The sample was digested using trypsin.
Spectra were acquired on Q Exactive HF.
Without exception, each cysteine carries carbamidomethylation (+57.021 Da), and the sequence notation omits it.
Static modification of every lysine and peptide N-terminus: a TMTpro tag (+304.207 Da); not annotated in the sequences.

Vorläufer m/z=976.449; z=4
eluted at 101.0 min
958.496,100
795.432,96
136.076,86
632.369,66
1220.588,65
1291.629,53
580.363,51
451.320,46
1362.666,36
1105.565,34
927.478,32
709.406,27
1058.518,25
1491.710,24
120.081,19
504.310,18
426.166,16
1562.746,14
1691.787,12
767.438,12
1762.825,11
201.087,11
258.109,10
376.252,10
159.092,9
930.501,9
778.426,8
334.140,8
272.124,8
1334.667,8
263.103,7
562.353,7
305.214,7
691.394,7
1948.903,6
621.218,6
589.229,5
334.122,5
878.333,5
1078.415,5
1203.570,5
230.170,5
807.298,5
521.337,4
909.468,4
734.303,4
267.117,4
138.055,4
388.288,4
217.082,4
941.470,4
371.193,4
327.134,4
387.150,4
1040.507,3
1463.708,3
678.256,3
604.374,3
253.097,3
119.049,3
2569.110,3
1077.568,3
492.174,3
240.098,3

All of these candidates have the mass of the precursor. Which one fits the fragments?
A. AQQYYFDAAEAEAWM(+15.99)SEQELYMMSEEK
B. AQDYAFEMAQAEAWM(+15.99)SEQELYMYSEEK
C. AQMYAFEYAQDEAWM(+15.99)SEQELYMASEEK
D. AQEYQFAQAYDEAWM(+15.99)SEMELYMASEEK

Candidate A: AQQYYFDAAEAEAWM(+15.99)SEQELYMMSEEK.

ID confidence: 99%
Labelled peaks:
ion	m/z
y1 +K	451.320
y2 +E	580.363
y3 +E	709.406
y5 +MS	927.478
y6 +M	1058.518
y8 +LY	1334.667
y9 +E	1463.708
b1 +A	376.252
b2 +Q	504.310
b3 +Q	632.369
b4 +Y	795.432
b5 +Y	958.496
b6 +F	1105.565
b7 +D	1220.588
b8 +A	1291.629
b9 +A	1362.666
b10 +E	1491.710
b11 +A	1562.746
b12 +E	1691.787
b13 +A	1762.825
b14 +W	1948.903
b19	2569.110
y2-H2O	562.353
y3-H2O	691.394
y4-H2O	778.426
y5-H2O	909.468
y6-H2O	1040.507
b5-NH3	941.470
b7-NH3	1203.570
a3	604.374
a4	767.438
a5	930.501
a6	1077.568
AE internal	201.087
SE internal	217.082
EQ-H2O internal	240.098
EQ internal	258.109
FD internal	263.103
AAE internal	272.124
YY internal	327.134
WM(+15.99) internal	334.122
FDA internal	334.140
QEL internal	371.193
EQE internal	387.150
YFD internal	426.166
M(+15.99)SEQ internal	492.174
YYFD internal	589.229
immonium F	120.081
immonium Y	136.076
immonium W	159.092
intact tag	305.214